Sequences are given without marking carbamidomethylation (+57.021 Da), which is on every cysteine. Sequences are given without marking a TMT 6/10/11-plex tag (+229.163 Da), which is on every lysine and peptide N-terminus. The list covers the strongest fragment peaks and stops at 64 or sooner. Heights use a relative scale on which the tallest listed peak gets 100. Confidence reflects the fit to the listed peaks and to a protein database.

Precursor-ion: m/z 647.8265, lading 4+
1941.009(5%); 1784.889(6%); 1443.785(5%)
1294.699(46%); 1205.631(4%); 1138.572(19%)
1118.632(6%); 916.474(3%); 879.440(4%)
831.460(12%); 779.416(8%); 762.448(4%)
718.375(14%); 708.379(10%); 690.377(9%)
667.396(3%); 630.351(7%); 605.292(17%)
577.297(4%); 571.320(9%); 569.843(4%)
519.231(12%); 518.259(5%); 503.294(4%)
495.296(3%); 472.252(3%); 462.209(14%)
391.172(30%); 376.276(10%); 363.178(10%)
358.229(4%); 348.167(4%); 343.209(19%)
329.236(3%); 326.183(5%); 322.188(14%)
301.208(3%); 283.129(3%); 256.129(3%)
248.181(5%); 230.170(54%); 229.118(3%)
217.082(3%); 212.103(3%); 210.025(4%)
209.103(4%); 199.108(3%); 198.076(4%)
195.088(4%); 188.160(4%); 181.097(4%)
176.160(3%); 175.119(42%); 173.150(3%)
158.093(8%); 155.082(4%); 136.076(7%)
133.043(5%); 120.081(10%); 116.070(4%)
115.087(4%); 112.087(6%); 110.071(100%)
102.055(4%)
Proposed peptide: QCSILHGPTFAACHAHVEPAR
Probability: 99%
Not ruled out: none close
Modified residues: only the fixed ones
Molecular formula: C109[13C]4H175N34[15N]O31S2
Precursor mass error: +1.1 ppm
Backbone bonds with an ion: 12 of 20
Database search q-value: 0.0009
From protein: Mucin-5AC (MUC5AC, P98088)
Protein positions: 1094-1114
Protein's organism: Homo sapiens
Measured neutral mass: 2587.277 Da
Matched peaks:
- 102.055: immonium E
- 110.071: immonium H
- 112.087: immonium R-17
- 120.081: immonium F
- 133.043: immonium C(cam)
- 155.082: int GP
- 158.093: y1-17
- 175.119: y1
- 181.097: int PT-18
- 195.088: int HG
- 199.108: int PT
- 209.103: int HA
- 229.118: int VE
- 230.170: whole tag
- 256.129: int GPT
- 326.183: y3-17
- 343.209: y3
- 358.229: b1
- 472.252: y4
- 518.259: b2
- 571.320: y5
- 577.297: a3
- 605.292: b3
- 690.377: a4
- 708.379: y6
- 718.375: b4
- 779.416: y7
- 831.460: b5
- 916.474: y8
- 1205.631: b9-18

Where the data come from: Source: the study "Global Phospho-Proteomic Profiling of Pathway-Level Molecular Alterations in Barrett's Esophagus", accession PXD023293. The analysed material came from Homo sapiens. Sample details: material: esophageal biopsy; multiplexed: Barrett's esophagus, paired adjacent normal and non-Barrett's control biopsies. Proteins were digested with trypsin. Tandem mass spectra were obtained on Q Exactive HF-X. Fragments with a clear isotope pattern were recalculated as singly charged ions.